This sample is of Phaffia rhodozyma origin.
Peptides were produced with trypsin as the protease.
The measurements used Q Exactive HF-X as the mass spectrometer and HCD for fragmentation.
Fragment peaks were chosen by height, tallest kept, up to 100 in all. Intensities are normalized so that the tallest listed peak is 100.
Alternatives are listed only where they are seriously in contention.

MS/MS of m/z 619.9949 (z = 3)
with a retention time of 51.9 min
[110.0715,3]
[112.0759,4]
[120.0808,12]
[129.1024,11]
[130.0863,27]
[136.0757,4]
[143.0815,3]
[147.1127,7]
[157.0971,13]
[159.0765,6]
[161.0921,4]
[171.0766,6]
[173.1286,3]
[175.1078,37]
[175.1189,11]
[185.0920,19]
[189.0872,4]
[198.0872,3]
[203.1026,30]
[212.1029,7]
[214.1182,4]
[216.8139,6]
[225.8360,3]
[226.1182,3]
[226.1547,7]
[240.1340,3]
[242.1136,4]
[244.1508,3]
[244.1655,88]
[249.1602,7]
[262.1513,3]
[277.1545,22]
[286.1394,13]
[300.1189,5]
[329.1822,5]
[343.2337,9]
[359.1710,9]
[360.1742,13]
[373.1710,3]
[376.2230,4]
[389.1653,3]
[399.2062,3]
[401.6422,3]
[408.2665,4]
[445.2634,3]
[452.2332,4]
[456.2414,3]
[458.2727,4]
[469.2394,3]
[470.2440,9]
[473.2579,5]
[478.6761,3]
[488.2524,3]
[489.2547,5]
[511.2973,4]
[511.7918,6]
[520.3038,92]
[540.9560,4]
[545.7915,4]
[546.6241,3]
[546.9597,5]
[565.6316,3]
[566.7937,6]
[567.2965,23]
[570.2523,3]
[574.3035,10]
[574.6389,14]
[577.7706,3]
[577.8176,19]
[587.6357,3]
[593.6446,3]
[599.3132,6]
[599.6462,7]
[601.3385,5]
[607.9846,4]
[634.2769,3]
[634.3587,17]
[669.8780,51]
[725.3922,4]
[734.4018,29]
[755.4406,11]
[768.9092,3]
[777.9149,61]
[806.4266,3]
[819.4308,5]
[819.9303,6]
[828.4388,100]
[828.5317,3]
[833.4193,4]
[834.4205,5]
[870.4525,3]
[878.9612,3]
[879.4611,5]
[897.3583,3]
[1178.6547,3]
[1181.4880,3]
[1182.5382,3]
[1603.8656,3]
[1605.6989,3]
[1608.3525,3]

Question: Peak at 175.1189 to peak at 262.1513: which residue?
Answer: The difference is 87.0324, which corresponds to serine (S), residue mass 87.0320.

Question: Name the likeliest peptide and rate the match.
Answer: TTTSEAIDQRPSLPVSR [99%]

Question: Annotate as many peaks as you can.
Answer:
  161.0921 internal TS-CO
  171.0766 internal TS-H2O
  175.1078 a2
  175.1189 y1
  185.0920 b2-H2O
  189.0872 internal TS
  203.1026 b2
  262.1513 y2
  286.1394 b3-H2O
  373.1710 b4-H2O
  389.1653 internal TSEA
  458.2727 y4
  511.2973 y9-H2O^2
  511.7918 y9-NH3^2
  520.3038 y9^2
  577.8176 y10^2
  634.3587 y11^2
  669.8780 y12^2
  725.3922 y13-H2O^2
  734.4018 y13^2
  755.4406 y7
  768.9092 y14-H2O^2
  777.9149 y14^2
  819.4308 y15-H2O^2
  819.9303 y15-NH3^2
  828.4388 y15^2
  833.4193 b16-H2O^2
  870.4525 y16-NH3^2
  878.9612 y16^2
  879.4611 y16^2+i

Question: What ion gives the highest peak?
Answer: Ion: y15^2. m/z: 828.4388. Corresponds to the last 15 residues (TSEAIDQRPSLPVSR), charge 2+.

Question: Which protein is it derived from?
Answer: Transcription regulator HTH, APSES-type DNA-binding domain (A0A0F7SRB8), residues 4 to 20.

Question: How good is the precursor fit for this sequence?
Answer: The expected m/z is 619.9937, making the error +2.0 ppm.